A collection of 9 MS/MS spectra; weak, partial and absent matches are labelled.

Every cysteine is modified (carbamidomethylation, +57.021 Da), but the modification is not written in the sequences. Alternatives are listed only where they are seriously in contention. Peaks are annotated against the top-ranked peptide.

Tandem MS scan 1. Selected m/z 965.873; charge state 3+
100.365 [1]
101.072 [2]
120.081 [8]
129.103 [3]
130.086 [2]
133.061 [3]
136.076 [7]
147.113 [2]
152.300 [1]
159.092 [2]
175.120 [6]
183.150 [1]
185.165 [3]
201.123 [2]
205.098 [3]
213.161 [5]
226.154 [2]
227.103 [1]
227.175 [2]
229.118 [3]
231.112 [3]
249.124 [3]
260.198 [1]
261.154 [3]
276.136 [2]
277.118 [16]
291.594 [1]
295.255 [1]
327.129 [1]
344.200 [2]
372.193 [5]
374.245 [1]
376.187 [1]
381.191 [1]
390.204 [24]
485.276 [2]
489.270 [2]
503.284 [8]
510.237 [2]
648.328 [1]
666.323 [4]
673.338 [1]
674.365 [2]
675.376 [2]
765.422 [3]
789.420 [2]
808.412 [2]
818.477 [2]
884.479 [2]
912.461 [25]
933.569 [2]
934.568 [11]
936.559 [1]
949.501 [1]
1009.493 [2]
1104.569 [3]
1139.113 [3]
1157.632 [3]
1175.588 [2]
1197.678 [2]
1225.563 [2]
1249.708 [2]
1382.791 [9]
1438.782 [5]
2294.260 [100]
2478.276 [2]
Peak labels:
* 147.113 = y1
* 260.198 = y2
* 818.477 = y8
* 1382.791 = y13
* 2294.260 = y21
* 277.118 = b2
* 390.204 = b3
* 503.284 = b4
* 129.103 = y1-H2O
* 130.086 = y1-NH3
* 1139.113 = y21-NH3²⁺
* 372.193 = b3-H2O
* 485.276 = b4-H2O
* 249.124 = a2
* 185.165 = int(LV-CO)
* 213.161 = int(LV)
* 226.154 = int(PK)
* 227.103 = int(PE)
* 227.175 = int(IL)
* 374.245 = int(FIL)
* 381.191 = int(PPW)
* 510.237 = int(PPWE)
* 666.323 = int(PPWEGV)
* 120.081 = imm(F)
* 159.092 = imm(W)
Possible sequences:
* EFILVPPWEGVFVPKPELPAAAFTLK | probable
Explained intensity: 63%
Protein match: JmjC domain-containing protein (Tb07.29K4.710, Q57VR2)

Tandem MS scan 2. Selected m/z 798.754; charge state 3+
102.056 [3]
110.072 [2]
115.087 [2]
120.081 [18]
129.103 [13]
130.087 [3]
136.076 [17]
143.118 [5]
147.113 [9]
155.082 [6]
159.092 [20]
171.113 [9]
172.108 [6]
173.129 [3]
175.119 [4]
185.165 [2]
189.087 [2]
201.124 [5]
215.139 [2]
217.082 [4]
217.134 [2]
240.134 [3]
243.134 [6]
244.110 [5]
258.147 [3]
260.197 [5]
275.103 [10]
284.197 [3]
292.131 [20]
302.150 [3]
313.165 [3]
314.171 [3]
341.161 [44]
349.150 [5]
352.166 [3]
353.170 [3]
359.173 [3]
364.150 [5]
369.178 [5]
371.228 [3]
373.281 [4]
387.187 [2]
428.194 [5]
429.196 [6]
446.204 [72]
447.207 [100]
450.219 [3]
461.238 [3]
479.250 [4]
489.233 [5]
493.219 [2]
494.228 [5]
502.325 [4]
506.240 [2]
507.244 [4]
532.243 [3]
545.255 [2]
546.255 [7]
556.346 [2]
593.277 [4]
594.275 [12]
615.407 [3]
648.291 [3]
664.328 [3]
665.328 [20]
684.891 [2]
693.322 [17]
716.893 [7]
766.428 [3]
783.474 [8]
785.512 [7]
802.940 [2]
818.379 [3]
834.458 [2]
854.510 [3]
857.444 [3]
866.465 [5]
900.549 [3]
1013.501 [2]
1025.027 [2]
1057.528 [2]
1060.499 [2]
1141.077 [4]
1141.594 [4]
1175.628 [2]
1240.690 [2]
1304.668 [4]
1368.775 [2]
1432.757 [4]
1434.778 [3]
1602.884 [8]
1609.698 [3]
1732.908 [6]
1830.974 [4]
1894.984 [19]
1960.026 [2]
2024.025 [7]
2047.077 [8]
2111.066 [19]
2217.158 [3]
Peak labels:
* 147.113 = y1
* 260.197 = y2
* 373.281 = y3
* 502.325 = y4
* 615.407 = y5
* 785.512 = y7
* 900.549 = y8
* 1175.628 = y10
* 1304.668 = y11
* 1432.757 = y12
* 716.893 = y12²⁺
* 766.428 = y13²⁺
* 1602.884 = y14
* 866.465 = y15²⁺
* 1894.984 = y16
* 2024.025 = y17
* 2111.066 = y18
* 1141.077 = y20²⁺
* 171.113 = b2
* 284.197 = b3
* 371.228 = b4
* 129.103 = y1-H2O
* 130.087 = y1-NH3
* 1368.775 = y12-CH4SO
* 684.891 = y12-CH4SO²⁺
* 1960.026 = y17-CH4SO
* 2217.158 = y20-CH4SO
* 143.118 = a2
* 240.134 = int(GLS-H2O)
* 258.147 = int(GLS)
* 364.150 = int(YEA)
* 387.187 = int(GLSE)
* 102.056 = imm(E)
* 136.076 = imm(Y)
Possible sequences:
* LGLSEYEAVKEM[Oxidation]QDGILELIK | secure
Explained intensity: 27%

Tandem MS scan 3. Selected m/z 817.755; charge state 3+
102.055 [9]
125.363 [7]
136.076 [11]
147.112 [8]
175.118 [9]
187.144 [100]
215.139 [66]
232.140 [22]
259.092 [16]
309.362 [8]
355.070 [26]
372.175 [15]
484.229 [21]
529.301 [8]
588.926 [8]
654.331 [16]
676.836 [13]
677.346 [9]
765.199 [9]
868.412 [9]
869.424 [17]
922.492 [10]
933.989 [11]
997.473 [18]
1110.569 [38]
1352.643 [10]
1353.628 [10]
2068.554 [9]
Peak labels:
* 175.118 = y1
* 232.140 = y2
* 484.229 = y4
* 654.331 = y6
* 869.424 = y8
* 997.473 = y9
* 1110.569 = y10
* 1352.643 = y13
* 676.836 = y13²⁺
* 215.139 = b2
* 868.412 = y17-NH3²⁺
* 187.144 = a2
* 259.092 = int(EE)
* 372.175 = int(LEE)
* 102.055 = imm(E)
Possible sequences:
* TLEELLAESINGALQNTGLHDGR | probable
Explained intensity: 74%
Protein match: propanoyl-CoA C-acyltransferase (Tb08.26A17.500, Q57XD5)

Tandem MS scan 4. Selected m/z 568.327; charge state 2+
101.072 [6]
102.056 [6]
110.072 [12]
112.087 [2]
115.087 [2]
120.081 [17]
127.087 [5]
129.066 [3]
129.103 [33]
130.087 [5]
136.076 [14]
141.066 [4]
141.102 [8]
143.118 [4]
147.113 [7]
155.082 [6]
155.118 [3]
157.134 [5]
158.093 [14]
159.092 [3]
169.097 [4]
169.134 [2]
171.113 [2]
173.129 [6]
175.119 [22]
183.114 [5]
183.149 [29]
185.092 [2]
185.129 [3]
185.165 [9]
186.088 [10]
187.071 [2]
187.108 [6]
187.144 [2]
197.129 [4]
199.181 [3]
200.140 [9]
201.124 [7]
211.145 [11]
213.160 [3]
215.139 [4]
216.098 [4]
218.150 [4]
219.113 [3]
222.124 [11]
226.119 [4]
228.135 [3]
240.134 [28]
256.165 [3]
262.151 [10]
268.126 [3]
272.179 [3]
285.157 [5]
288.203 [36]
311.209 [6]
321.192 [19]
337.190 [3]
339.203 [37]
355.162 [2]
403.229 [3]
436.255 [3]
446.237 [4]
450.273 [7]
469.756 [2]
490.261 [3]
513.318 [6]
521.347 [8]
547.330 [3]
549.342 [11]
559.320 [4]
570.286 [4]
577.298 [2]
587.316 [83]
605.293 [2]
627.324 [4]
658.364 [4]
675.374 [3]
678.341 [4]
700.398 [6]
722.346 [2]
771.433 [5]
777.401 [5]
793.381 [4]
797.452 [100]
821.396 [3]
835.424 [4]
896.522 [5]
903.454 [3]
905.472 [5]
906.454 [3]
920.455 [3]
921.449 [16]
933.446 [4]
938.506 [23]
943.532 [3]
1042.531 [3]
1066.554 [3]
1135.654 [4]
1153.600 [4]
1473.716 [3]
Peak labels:
* 175.119 = y1
* 288.203 = y2
* 403.229 = y3
* 490.261 = y4
* 587.316 = y5
* 700.398 = y6
* 797.452 = y7
* 896.522 = y8
* 240.134 = b2
* 339.203 = b3
* 436.255 = b4
* 549.342 = b5
* 158.093 = y1-NH3
* 570.286 = y5-NH3
* 285.157 = y5-H2O²⁺
* 222.124 = b2-H2O
* 321.192 = b3-H2O
* 943.532 = b9-H2O
* 311.209 = a3
* 521.347 = a5
* 559.320 = p-H2O²⁺
* 1135.654 = p
* 169.134 = int(VP-CO)
* 183.149 = int(PI-CO)
* 185.092 = int(PS)
* 197.129 = int(VP)
* 211.145 = int(PI)
* 101.072 = imm(Q)
* 112.087 = imm(R-NH3)
Possible sequences:
* [Gln->pyro-Glu]-QKVPIPSDLR | secure
Explained intensity: 55%
Protein match: Aminopeptidase (Tb11.02.1070, Q386F5)

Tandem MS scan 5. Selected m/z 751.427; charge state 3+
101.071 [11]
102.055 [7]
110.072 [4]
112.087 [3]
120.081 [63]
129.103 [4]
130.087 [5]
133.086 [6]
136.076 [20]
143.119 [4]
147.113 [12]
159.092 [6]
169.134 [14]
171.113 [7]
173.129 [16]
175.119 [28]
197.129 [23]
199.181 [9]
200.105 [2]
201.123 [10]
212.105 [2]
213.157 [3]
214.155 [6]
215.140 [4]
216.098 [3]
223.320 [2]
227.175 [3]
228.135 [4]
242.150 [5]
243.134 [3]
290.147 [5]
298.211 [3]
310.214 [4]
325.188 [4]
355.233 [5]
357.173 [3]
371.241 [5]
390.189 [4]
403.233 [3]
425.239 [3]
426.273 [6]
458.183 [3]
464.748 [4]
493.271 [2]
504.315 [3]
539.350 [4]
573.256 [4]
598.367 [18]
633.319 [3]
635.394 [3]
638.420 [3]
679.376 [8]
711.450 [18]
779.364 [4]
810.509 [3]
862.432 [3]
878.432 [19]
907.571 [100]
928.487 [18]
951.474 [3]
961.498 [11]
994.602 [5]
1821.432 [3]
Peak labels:
* 175.119 = y1
* 371.241 = y3
* 598.367 = y5
* 711.450 = y6
* 907.571 = y8
* 994.602 = y9
* 227.175 = b2
* 355.233 = b3
* 426.273 = b4
* 539.350 = b5
* 638.420 = b6
* 199.181 = a2
* 169.134 = int(PV-CO)
* 197.129 = int(PV)
* 200.105 = int(QA)
* 213.157 = int(LV)
* 214.155 = int(LQ-CO)
* 228.135 = int(LN)
* 242.150 = int(LQ)
* 310.214 = int(PVL)
* 325.188 = int(NLP)
* 101.071 = imm(Q)
* 102.055 = imm(E)
* 112.087 = imm(R-NH3)
* 120.081 = imm(F)
Possible sequences:
* LLQALVEGTADFSPVLNLPVR | secure
Explained intensity: 62%
Protein match: ODAD1 central coiled coil region domain-containing protein (Tb11.01.7750, Q381H7)

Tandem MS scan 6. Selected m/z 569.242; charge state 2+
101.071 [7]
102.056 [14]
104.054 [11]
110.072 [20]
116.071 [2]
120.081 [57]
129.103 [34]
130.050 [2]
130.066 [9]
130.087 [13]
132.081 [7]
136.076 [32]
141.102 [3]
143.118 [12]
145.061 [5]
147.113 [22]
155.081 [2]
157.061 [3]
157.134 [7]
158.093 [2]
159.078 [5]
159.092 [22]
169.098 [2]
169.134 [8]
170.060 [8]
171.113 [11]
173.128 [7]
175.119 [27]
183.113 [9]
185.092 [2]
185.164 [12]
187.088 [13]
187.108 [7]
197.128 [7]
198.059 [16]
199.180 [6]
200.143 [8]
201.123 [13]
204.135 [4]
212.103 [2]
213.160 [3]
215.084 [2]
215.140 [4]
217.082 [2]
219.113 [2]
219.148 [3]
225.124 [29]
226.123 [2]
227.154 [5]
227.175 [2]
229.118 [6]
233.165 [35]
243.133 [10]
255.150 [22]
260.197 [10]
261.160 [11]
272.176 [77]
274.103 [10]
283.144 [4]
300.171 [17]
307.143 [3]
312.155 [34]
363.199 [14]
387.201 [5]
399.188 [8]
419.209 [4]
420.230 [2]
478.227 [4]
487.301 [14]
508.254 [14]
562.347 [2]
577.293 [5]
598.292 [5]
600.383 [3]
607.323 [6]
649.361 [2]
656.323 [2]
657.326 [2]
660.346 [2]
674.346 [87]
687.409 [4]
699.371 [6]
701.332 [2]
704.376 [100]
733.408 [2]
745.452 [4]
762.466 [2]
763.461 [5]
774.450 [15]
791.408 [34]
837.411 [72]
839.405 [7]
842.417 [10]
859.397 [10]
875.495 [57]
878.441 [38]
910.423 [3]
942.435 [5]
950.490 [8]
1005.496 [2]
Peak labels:
* 147.113 = y1
* 260.197 = y2
* 699.371 = y5
* 859.397 = y6
* 129.103 = y1-H2O
* 130.087 = y1-NH3
* 215.084 = b2-CH4SO
* 102.056 = imm(E)
* 104.054 = imm(M)
* 120.081 = imm(F)
* 136.076 = imm(Y)
Possible sequences:
* M[Oxidation]MCYFELK | uncertain
* MM[Oxidation]CYFELK | outside chance
Positional isomers that this scan does not fully resolve.
Protein match: Activator of Hsp90 ATPase AHSA1-like N-terminal domain-containing protein (Tb10.61.3210, Q388M8)

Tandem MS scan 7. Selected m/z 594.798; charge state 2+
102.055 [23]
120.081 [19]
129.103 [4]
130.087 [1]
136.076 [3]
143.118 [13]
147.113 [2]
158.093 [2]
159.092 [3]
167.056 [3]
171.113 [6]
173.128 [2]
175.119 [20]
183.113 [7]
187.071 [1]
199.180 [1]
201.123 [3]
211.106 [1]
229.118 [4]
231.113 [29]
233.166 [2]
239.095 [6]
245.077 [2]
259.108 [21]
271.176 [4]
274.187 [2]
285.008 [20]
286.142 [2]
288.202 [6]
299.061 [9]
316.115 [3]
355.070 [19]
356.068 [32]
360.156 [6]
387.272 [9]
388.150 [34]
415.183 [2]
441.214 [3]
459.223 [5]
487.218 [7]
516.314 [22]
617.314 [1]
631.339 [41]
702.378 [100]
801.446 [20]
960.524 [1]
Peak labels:
* 175.119 = y1
* 288.202 = y2
* 387.272 = y3
* 516.314 = y4
* 631.339 = y5
* 702.378 = y6
* 801.446 = y7
* 259.108 = b2
* 388.150 = b3
* 487.218 = b4
* 158.093 = y1-NH3
* 271.176 = y2-NH3
* 231.113 = a2
* 360.156 = a3
* 459.223 = a4
* 143.118 = int(VA-CO)
* 171.113 = int(VA)
* 187.071 = int(AD)
* 201.123 = int(EV-CO)
* 211.106 = int(EV-H2O)
* 229.118 = int(EV)
* 245.077 = int(DE)
* 286.142 = int(VAD)
* 316.115 = int(ADE)
* 415.183 = int(EVAD)
* 102.055 = imm(E)
* 120.081 = imm(F)
Possible sequences:
* [Gln->pyro-Glu]-QFEVADEVLR | secure
Explained intensity: 77%
Protein match: 40S ribosomal protein S6 (Tb09.244.2630, Q38CX3)

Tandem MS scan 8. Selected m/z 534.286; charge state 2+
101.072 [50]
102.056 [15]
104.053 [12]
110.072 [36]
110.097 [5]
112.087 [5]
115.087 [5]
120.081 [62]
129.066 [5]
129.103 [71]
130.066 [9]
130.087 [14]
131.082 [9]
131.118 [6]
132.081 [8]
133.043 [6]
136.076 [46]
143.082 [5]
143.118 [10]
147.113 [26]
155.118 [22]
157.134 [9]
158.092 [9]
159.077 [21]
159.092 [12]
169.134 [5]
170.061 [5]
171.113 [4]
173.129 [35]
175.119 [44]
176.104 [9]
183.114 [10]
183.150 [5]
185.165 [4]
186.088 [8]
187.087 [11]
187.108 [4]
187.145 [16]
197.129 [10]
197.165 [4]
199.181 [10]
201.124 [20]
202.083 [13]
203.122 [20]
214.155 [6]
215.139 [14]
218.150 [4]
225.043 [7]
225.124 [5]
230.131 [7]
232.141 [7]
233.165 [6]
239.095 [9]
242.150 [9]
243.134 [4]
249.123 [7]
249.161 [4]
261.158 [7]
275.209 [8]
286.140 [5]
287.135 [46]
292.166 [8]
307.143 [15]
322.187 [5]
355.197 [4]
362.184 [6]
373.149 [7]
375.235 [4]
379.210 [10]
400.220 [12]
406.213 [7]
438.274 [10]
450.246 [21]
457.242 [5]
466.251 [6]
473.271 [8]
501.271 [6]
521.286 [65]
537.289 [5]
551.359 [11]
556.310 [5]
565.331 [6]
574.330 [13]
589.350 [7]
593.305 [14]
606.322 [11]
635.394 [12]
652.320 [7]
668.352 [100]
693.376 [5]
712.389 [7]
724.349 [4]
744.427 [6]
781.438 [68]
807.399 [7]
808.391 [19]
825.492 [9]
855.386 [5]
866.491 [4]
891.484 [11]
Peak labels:
* 175.119 = y1
* 232.141 = y2
* 379.210 = y3
* 450.246 = y4
* 521.286 = y5
* 668.352 = y6
* 781.438 = y7
* 159.077 = b2
* 287.135 = b3
* 400.220 = b4
* 158.092 = y1-NH3
* 362.184 = y3-NH3
* 131.082 = a2
* 101.072 = imm(Q)
* 112.087 = imm(R-NH3)
* 120.081 = imm(F)
Possible sequences:
* TGQLFAAFGR | secure
Explained intensity: 38%
Protein match: DNA-directed RNA polymerase I subunit RPA1 (TRP11, P16355)

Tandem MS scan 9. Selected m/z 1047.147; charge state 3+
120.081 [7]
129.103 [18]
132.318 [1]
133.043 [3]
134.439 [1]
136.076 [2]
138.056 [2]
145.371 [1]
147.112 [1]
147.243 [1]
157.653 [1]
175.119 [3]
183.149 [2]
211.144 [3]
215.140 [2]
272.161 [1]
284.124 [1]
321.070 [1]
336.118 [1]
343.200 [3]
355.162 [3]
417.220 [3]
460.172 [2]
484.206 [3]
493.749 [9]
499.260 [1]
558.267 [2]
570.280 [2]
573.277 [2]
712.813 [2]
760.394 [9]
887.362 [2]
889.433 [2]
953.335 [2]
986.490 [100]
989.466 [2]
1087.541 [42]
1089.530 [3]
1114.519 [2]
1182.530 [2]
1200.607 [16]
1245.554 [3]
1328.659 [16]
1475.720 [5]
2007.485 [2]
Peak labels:
* 175.119 = y1
* 417.220 = y3
* 760.394 = y6
* 889.433 = y7
* 986.490 = y8
* 493.749 = y8²⁺
* 1087.541 = y9
* 1200.607 = y10
* 1328.659 = y12
* 1475.720 = y13
* 1114.519 = b11
* 1245.554 = b12
* 211.144 = b2-NH3
* 215.140 = int(LT)
* 284.124 = int(PDA)
* 321.070 = int(CC)
* 343.200 = int(GALT)
* 355.162 = int(PDAA)
* 484.206 = int(PDAAE)
* 570.280 = int(PETLE)
* 120.081 = imm(F)
* 133.043 = imm(C(cam))
Possible sequences:
* KVPDAAEGCSVMCCVFGALTPETLENQR | probable
Explained intensity: 82%
Protein match: FACT complex subunit (Tb03.5L5.860, Q580R3)

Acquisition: The material is from Trypanosoma brucei. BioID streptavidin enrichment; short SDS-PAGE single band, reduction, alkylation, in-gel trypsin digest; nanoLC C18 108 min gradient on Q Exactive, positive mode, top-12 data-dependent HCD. Digestion: trypsin. Analysis was carried out on Q Exactive. Multiply charged fragments may be listed at their singly charged m/z, since the data were charge-deconvoluted.